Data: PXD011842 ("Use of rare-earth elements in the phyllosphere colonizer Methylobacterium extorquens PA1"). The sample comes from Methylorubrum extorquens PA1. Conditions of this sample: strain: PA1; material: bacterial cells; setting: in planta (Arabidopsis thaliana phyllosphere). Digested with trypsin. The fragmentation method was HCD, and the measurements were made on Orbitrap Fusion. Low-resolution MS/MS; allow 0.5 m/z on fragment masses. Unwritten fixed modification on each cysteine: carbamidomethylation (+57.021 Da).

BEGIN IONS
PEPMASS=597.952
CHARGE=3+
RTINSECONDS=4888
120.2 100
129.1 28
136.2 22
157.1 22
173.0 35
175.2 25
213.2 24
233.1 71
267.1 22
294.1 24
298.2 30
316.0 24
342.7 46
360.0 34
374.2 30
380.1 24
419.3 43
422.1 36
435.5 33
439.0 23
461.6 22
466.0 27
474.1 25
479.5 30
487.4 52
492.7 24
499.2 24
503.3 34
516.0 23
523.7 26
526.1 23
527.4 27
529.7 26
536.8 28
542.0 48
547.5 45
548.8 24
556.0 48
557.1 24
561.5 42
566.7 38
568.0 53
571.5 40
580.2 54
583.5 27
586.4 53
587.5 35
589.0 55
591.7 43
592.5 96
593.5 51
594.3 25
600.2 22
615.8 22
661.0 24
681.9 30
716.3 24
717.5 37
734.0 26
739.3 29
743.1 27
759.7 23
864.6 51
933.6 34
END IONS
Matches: {"TMTISCFSFTEIAQR": "90%"}
Modifications: only the fixed ones
Molecular formula: C77H122N20O25S2
Explained intensity: 20%
Bonds covered: 7 of 14
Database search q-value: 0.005
Protein: Enoyl-[acyl-carrier-protein] reductase [NADH] (fabI, A0A1S1PBD6)
Residues: 118-132
Precursor neutral mass: 1790.834 Da
Stretches of unproven order: T1-M2, T3-S8, A13-Q14
Peaks accounted for:
F immonium: 120.2
y1-H2O+: 157.1
y1+: 175.2
b2+: 233.1
y3+: 374.2
y4+: 487.4
b10++: 589.0
y6+: 717.5
y7+: 864.6